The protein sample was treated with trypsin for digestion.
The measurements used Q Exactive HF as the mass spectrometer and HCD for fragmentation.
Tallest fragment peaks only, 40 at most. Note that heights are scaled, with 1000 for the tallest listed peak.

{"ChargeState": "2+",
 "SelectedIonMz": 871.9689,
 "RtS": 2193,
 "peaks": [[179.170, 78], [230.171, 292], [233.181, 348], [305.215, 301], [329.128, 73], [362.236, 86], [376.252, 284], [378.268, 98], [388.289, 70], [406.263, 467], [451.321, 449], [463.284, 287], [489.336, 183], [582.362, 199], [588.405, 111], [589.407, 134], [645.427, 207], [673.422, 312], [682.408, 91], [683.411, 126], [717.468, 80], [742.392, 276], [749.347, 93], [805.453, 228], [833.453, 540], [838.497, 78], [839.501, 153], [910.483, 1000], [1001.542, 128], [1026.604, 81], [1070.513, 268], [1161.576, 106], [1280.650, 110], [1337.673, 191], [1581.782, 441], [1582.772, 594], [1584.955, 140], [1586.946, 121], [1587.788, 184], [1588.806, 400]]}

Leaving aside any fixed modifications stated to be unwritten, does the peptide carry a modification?
Yes. Modification(s): a TMTpro tag on the N-terminus, carbamidomethylation on C5, carbamidomethylation on C8 and a TMTpro tag on K10.

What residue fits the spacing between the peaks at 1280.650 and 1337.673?
gap=57.023; residue=glycine (G); residue mass=57.021

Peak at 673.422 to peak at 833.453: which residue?
The two peaks differ by 160.031; this matches cysteine (C) with carbamidomethylation, residue mass 160.031.

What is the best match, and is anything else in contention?
(tmtpro)-TGPLC(cam)PAC(cam)MK(tmtpro) (confidence 99%)

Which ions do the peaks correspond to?
mz,ion
305.215,intact tag
329.128,int C(cam)PA
378.268,a1
406.263,b1
451.321,y1
463.284,b2
582.362,y2
645.427,a4
673.422,b4
742.392,y3
805.453,a5
833.453,b5
910.483,y5
1001.542,b7
1070.513,y6
1161.576,b8
1280.650,y8
1337.673,y9

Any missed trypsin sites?
No, none.

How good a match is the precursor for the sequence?
The calculated m/z comes out at 871.9660, for an error of +3.3 ppm.

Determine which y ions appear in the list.
y1, y2, y3, y5, y6, y8 and y9.

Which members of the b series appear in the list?
b1, b2, b4, b5, b7 and b8.